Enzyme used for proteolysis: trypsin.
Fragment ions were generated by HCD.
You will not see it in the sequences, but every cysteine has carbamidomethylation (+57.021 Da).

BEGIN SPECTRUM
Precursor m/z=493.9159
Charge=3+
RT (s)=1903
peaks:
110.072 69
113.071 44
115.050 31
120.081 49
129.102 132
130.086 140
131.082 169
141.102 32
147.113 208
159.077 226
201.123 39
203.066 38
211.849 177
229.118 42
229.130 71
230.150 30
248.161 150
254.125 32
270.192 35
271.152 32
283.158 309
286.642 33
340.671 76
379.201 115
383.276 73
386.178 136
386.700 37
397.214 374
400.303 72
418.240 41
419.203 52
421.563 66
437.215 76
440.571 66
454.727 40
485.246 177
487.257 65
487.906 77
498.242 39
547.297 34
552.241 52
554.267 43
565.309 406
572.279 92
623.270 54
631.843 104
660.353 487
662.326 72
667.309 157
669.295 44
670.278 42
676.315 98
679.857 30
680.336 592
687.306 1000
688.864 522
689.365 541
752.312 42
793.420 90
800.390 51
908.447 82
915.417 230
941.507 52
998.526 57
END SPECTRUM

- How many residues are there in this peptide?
  A total of 12 residues.

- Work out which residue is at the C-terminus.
  K = lysine.

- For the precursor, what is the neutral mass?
  Take the m/z, subtract 1.00728, multiply what remains by 3, and you get 1478.726 Da.

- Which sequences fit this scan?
  NRDVSDLDFRDK (confidence 0.99)

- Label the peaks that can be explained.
  147.113  y1 +K
418.240  y3 +RD
565.309  y4 +F
283.158  y4^2
680.336  y5 +D
340.671  y5^2
793.420  y6 +L
397.214  y6^2
908.447  y7 +D
454.727  y7^2
498.242  y8^2 +S
271.152  b2 +NR
386.178  b3 +D
485.246  b4 +V
572.279  b5 +S
286.642  b5^2
687.306  b6 +D
800.390  b7 +L
915.417  b8 +D
667.309  b11^2 +FRD
129.102  y1-18
130.086  y1-17
547.297  y4-18
662.326  y5-18
254.125  b2-17
554.267  b5-18
669.295  b6-18
670.278  b6-17
487.906  p-18^3
201.123  int DL-28
203.066  int SD
229.118  int DL
419.203  int DFR
120.081  F immonium

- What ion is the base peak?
  The ion at m/z 687.306 is b6, corresponding to the first 6 residues (NRDVSD), charge 1+.

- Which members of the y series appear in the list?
  y1, y3, y4, y5, y6, y7 and y8.

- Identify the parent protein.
  RNA-binding protein 6 (RBM6, P78332), residues 217 to 228.

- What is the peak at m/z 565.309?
  The signal at m/z 565.309 corresponds to y4, namely the last 4 residues (FRDK), charge 1+.